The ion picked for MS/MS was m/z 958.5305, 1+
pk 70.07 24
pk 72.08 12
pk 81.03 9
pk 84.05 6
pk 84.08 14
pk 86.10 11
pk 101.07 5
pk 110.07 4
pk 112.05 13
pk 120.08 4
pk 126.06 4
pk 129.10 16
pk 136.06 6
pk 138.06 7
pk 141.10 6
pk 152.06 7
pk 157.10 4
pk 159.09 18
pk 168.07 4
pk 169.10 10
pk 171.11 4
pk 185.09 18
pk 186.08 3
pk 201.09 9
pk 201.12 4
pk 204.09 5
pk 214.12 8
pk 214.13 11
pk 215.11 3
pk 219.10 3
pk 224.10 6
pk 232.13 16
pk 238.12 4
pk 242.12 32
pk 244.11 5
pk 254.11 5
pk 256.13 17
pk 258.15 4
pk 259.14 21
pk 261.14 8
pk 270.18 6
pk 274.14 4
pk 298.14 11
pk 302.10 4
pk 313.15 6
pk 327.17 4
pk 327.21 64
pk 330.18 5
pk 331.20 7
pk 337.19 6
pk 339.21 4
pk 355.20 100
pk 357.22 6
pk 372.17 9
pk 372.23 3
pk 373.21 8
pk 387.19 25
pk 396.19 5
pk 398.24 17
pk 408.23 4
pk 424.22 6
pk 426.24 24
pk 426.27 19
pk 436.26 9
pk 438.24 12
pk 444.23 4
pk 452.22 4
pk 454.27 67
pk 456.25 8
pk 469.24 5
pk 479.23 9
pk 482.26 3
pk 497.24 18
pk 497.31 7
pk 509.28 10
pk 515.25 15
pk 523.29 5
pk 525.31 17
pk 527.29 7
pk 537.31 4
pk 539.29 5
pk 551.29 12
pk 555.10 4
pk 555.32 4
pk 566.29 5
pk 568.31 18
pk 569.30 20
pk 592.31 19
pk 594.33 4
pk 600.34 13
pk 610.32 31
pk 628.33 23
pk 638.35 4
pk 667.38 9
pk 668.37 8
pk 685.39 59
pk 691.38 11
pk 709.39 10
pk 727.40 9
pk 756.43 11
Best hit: TTAPSGIVNV (almost certain)
Modified residues: none; Formula: C41H71N11O15; Calculated monoisotopic mass: 957.5131 Da; Precursor error: +10.6 ppm; Share of listed intensity explained: 53%; Backbone bonds with an ion: 5 of 9; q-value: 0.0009; Protein match: Protein TASOR 2 (TASOR2, Q5VWN6); Residues: 1594-1603; Residues whose order the peaks leave open: P4-G6, N9-V10
Peaks accounted for: {"imm P": 70.07, "imm V": 72.08, "imm L/I": 86.10, "y2-H2O": 214.12, "int PSG-H2O": 224.10, "y2": 232.13, "int APS-H2O": 238.12, "int PSG": 242.12, "int APS": 256.13, "int SGI": 258.15, "int GIV": 270.18, "b3": 274.14, "int APSG": 313.15, "int IVN": 327.21, "y3": 331.20, "int PSGI": 355.20, "int SGIV": 357.22, "y4-H2O": 426.27, "int PSGIV": 454.27, "b6-H2O": 497.24, "b6": 515.25, "int PSGIVN": 568.31, "a7": 600.34, "b7-H2O": 610.32, "b7": 628.33, "y7-H2O": 667.38, "y7-NH3": 668.37, "y7": 685.39, "b8-H2O": 709.39, "b8": 727.40, "y8": 756.43}

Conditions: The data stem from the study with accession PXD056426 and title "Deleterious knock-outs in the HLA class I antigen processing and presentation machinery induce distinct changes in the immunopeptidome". Origin (species): Homo sapiens. HLA-I complexes immunoprecipitated with cross-linked W6/32 antibody from 10^8 cells, C18 desalting, iRT spike-in; Easy-nLC 1200 with 450 mm C18 column, 120 min gradient, Q Exactive HF-X, DDA Top20 and DIA. Enzyme field: none; sample not digested. The data were collected using HCD fragmentation.